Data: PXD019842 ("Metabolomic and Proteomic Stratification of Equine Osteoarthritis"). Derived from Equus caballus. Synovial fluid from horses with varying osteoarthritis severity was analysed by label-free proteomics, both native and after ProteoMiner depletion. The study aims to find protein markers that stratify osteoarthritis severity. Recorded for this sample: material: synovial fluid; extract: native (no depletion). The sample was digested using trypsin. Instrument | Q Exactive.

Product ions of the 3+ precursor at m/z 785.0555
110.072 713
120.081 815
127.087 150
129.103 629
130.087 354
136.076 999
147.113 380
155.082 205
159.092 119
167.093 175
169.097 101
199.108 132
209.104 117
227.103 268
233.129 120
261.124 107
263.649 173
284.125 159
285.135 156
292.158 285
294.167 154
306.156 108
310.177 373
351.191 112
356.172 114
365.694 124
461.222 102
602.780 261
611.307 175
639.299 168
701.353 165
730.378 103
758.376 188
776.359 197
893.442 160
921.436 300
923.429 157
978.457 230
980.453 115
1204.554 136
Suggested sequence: [+57.0215]-RHPYFYGPELLFHAEEYK [weak]; else RH[+57.0215]PYFYGPELLFHAEEYK [very weak]
The peaks do not settle the modification site.
Fragment annotation, taking the likeliest candidate:
110.072 713 Imm-H
120.081 815 Imm-F
127.087 150 int GP-28
129.103 629 y1-18
130.087 354 y1-17
136.076 999 Imm-Y
147.113 380 y1
155.082 205 int GP
159.092 119 unknown
167.093 175 b2-18^2+
169.097 101 unknown
199.108 132 int PE-28
209.104 117 int HA
227.103 268 int PE
233.129 120 int PY-28
261.124 107 int PY
263.649 173 unknown
284.125 159 int GPE
285.135 156 int FH
292.158 285 unknown
294.167 154 unknown
306.156 108 b4^2+
310.177 373 y2
351.191 112 b2
356.172 114 int FHA
365.694 124 unknown
461.222 102 b6^2+
602.780 261 b9^2+
611.307 175 b4
639.299 168 y5
701.353 165 unknown
730.378 103 a5
758.376 188 b5
776.359 197 y6
893.442 160 b14^2+
921.436 300 b6
923.429 157 y7
978.457 230 b7
980.453 115 unknown
1204.554 136 b9